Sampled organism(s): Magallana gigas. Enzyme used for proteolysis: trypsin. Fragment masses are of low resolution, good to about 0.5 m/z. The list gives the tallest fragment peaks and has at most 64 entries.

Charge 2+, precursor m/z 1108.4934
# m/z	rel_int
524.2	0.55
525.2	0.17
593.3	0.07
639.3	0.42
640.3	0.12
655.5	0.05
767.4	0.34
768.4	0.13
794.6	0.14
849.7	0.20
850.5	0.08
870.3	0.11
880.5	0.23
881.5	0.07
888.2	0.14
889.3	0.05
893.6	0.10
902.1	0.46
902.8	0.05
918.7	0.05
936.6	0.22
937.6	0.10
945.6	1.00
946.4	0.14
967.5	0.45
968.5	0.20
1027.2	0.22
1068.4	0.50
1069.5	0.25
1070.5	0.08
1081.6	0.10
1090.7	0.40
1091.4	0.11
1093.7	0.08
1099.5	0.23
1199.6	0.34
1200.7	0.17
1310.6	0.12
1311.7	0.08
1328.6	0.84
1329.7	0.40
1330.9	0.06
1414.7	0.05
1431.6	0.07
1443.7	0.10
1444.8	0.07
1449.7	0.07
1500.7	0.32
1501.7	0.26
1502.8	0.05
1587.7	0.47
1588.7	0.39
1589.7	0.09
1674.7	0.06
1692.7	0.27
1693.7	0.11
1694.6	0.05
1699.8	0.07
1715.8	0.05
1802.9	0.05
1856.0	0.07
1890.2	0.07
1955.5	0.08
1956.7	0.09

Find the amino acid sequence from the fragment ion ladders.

The 2+ precursor ion, m/z 1108.4934, has neutral mass 2214.972 Da.

y ladder (C-terminus first), start = water + proton (19.018):
y? 524.2: +505.2 = an unresolved gap
y? 639.3: +115.1 = D
y? 767.4: +128.1 = K/Q
y? 880.5: +113.1 = L/I
y? 967.5: +87.0 = S
y? 1068.4: +100.9 = T
y? 1199.6: +131.2 = M
y? 1328.6: +129.0 = E
y? 1443.7: +115.1 = D
y? 1500.7: +57.0 = G
y? 1587.7: +87.0 = S
y? 1715.8: +128.1 = K/Q
y? 1802.9: +87.1 = S
Gap from the last y ion to MH+: 413.1 = an unresolved gap

b ladder, read from the N-terminal end, beginning with a proton (1.007):
b? 888.2: +887.2 = an unresolved gap
b? 1449.7: +561.5 = an unresolved gap
b? 1692.7: +243.0 = maybe D + K/Q, or E + N, or G + W, or R + S; order not shown
b? 1856.0: +163.3 = Y
Remainder from the last b ion to MH+ minus water: 342.0 = maybe R + W; order not shown

The steps fix [gap 413.1]S(K/Q)SGDEMTSL(K/Q)DY[gap 342.0], where a mass stands for residues that they leave open. Each L may be isoleucine.

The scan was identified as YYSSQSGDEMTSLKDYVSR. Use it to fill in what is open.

413.1 Da is YYS, whose residues add up to 413.159.
342.0 Da is VSR, whose residues add up to 342.202.
Its calculated mass is 2214.974 Da, and the precursor gives 2214.972.

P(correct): 99%
Fragment matches: 945.6 -> y17++, 1328.6 -> y11, 524.2 -> y4, 1068.4 -> y9, 1587.7 -> y14, 902.1 -> y16++, 967.5 -> y8, 639.3 -> y5, 1329.7 -> y11 13C, 1588.7 -> y14 13C, 1199.6 -> y10, 767.4 -> y6, 1500.7 -> y13, 1692.7 -> b15, 1501.7 -> y13 13C, 1069.5 -> y9 13C, 1099.5 -> prec-H2O++, 880.5 -> y7, 1027.2 -> y18++, 936.6 -> y17-H2O++, 968.5 -> y8 13C, 525.2 -> y4 13C, 1200.7 -> y10 13C, 888.2 -> b8, 794.6 -> y14++, 768.4 -> y6 13C, 640.3 -> y5 13C, 1310.6 -> y11-H2O, 1693.7 -> b15 13C, 870.3 -> b8-H2O, 1443.7 -> y12, 881.5 -> y7 13C, 1856.0 -> b16, 1444.8 -> y12 13C, 1449.7 -> b13, 1431.6 -> b13-H2O, 1674.7 -> b15-H2O, 889.3 -> b8 13C, 1715.8 -> y15, 1802.9 -> y16